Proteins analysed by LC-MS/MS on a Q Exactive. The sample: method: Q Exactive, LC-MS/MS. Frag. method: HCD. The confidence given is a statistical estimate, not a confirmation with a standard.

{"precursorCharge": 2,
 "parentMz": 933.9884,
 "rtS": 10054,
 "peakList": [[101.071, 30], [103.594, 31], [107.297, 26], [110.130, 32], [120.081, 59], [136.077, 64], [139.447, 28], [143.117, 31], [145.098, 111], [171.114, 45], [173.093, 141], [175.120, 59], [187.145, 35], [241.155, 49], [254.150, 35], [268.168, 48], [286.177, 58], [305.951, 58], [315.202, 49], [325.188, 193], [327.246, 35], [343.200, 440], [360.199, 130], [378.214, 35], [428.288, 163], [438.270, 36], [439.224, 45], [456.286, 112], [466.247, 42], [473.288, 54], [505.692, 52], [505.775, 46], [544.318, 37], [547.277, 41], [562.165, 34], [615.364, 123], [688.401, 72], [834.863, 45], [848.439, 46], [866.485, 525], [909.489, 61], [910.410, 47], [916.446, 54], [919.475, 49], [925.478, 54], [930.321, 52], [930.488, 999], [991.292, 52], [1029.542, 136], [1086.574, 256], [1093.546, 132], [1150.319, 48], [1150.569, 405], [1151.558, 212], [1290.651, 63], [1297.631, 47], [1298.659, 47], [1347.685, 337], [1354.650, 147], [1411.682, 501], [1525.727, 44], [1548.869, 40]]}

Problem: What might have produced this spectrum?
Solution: TALGIGGFGYPAM[Oxidation]AAINAR
P(correct): 0.99
Alternative assignments: none

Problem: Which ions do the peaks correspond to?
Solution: F immonium at 120.081 | Y immonium at 136.077 | internal-LG-CO at 143.117 | a2 at 145.098 | internal-LG at 171.114 | b2 at 173.093 | y1 at 175.120 | b3-H2O at 268.168 | b3 at 286.177 | a4 at 315.202 | b4-H2O at 325.188 | b4 at 343.200 | y3 at 360.199 | a5 at 428.288 | b5-H2O at 438.270 | b5 at 456.286 | y4 at 473.288 | y5 at 544.318 | y10(2+) at 547.277 | y6 at 615.364 | y9-CH4SO at 866.485 | b10-H2O at 919.475 | p-NH3(2+) at 925.478 | y9 at 930.488 | y11-CH4SO at 1086.574 | y10 at 1093.546 | y11 at 1150.569 | y12 at 1297.631 | y14-CH4SO at 1347.685 | y13 at 1354.650 | y14 at 1411.682

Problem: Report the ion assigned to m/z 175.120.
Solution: For m/z 175.120, the assignment is y1: the last residue (R), charge 1+.

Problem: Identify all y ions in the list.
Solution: y1, y3, y4, y5, y6, y9, y10, y11, y12, y13 and y14.